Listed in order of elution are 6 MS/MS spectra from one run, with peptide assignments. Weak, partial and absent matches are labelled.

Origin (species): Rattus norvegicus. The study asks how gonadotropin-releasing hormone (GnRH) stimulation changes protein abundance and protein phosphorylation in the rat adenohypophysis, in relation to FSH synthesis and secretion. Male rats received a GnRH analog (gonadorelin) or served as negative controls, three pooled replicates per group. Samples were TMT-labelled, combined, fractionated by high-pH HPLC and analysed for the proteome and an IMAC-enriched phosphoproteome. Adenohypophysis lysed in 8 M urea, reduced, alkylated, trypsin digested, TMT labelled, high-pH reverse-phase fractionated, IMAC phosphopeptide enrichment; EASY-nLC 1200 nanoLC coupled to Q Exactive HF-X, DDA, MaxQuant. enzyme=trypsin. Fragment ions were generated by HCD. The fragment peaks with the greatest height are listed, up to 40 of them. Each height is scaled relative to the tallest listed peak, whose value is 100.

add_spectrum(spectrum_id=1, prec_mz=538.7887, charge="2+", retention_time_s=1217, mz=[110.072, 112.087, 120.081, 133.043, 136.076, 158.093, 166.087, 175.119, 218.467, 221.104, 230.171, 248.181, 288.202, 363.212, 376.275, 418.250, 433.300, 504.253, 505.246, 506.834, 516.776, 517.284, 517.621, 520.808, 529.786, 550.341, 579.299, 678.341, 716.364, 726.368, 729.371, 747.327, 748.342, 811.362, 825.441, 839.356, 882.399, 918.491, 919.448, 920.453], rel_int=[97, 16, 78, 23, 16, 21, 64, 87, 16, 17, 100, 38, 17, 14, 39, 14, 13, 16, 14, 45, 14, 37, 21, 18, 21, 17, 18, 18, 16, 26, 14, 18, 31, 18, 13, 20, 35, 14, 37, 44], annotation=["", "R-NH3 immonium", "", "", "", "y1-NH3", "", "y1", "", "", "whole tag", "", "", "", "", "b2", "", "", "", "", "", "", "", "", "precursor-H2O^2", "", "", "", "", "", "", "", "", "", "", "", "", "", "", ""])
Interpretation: (+229.16)-STPWGGSR
How sure: 90%
Runners-up: none found
Chemical formula: C44[13C]4H74N13[15N]O14; Matched intensity: 22%; Precursor neutral mass: 1075.563 Da

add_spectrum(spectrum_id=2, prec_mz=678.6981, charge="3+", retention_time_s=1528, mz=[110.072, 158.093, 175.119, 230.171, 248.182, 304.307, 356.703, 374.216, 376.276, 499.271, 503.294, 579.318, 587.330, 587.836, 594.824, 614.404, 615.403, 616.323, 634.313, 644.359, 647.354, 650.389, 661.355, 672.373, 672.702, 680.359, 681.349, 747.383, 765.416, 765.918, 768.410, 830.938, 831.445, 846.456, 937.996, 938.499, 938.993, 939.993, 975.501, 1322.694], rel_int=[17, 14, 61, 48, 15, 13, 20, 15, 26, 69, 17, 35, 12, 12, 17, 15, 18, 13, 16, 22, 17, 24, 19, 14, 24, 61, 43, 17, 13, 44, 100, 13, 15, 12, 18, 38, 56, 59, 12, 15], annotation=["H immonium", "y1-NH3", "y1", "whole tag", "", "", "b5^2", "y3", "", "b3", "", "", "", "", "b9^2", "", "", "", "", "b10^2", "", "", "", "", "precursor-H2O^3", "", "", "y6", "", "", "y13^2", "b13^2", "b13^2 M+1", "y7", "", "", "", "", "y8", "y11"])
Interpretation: (+229.16)-GPDGRPLHEVIMEQAR
How sure: 90%
Runners-up: none found
Chemical formula: C84[13C]4H145N26[15N]O26S; Matched intensity: 45%; Organism: Rattus norvegicus; Precursor neutral mass: 2033.072 Da

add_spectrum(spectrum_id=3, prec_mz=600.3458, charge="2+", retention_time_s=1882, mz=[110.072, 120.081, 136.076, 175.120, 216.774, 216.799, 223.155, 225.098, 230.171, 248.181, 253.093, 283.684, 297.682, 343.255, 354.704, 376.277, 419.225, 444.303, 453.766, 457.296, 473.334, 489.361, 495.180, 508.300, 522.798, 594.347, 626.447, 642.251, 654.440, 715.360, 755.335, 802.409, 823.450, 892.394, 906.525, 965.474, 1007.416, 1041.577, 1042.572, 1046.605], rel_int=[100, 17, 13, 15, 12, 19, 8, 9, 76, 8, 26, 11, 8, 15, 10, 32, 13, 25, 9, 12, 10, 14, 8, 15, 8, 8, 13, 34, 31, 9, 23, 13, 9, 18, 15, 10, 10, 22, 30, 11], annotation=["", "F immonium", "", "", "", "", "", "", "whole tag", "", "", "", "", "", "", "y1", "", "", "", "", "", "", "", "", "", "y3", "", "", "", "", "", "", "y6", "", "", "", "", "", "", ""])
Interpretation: (+229.16)-FSAASMK(+229.16)
How sure: 90%
Runners-up: none found
Chemical formula: C48[13C]8H92N10[15N]2O14S; Matched intensity: 19%; Organism: Rattus norvegicus; Precursor neutral mass: 1198.677 Da

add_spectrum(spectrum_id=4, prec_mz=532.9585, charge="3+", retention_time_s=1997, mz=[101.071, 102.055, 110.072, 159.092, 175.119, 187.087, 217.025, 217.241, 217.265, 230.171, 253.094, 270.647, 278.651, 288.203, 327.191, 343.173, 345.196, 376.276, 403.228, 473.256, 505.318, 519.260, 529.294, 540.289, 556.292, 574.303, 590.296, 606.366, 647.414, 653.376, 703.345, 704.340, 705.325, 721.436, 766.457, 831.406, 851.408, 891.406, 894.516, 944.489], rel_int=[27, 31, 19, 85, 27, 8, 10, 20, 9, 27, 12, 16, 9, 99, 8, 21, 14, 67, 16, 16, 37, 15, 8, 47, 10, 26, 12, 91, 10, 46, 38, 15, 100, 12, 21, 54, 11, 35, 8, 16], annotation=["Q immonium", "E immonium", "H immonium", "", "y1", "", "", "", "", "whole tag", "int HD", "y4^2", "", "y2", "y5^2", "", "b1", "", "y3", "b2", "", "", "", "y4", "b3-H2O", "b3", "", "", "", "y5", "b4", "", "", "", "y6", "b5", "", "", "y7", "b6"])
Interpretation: (+229.16)-DQTEQILHDIR
How sure: 99%
Runners-up: none found
Chemical formula: C65[13C]4H114N19[15N]O23; Matched intensity: 50%; Organism: Rattus norvegicus; Precursor neutral mass: 1595.854 Da

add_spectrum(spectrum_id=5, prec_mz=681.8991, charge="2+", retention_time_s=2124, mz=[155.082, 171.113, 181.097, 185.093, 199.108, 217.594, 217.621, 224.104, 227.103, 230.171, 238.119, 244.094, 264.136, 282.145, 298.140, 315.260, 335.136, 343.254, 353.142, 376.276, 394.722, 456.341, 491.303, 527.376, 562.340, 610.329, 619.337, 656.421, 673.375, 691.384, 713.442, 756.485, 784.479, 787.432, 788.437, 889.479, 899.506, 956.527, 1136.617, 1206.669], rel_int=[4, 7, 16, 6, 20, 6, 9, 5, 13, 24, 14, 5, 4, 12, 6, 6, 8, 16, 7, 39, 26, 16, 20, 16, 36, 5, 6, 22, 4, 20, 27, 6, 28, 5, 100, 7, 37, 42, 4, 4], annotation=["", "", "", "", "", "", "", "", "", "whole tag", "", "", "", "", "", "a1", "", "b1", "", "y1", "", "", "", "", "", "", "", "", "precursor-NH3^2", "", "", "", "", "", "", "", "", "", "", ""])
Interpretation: (+229.16)-LEEELSGK(+229.16)
How sure: 55%
Runners-up: (+229.16)-LALSEEDK(+229.16) (5%)
Different peptides fit this precursor.
Precursor neutral mass: 1361.784 Da

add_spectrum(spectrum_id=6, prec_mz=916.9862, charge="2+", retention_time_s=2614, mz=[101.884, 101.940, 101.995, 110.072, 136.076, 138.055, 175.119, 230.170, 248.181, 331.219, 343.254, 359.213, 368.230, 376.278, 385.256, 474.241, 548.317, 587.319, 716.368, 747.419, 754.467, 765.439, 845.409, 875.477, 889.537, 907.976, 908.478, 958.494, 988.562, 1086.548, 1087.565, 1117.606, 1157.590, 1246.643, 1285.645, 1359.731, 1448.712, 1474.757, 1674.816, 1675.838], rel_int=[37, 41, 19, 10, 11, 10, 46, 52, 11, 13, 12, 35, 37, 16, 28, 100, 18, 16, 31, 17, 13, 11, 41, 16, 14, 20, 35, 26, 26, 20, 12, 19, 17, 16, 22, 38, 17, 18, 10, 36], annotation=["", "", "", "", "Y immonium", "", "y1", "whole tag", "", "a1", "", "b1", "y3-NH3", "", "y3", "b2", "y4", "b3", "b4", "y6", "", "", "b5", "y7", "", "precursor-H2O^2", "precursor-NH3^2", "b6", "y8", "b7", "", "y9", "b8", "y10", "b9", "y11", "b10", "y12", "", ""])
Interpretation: (+229.16)-EDLEELQAQYPIR
How sure: 99%
Runners-up: none found
Chemical formula: C78[13C]4H130N19[15N]O27; Matched intensity: 74%; Organism: Rattus norvegicus; Precursor neutral mass: 1831.958 Da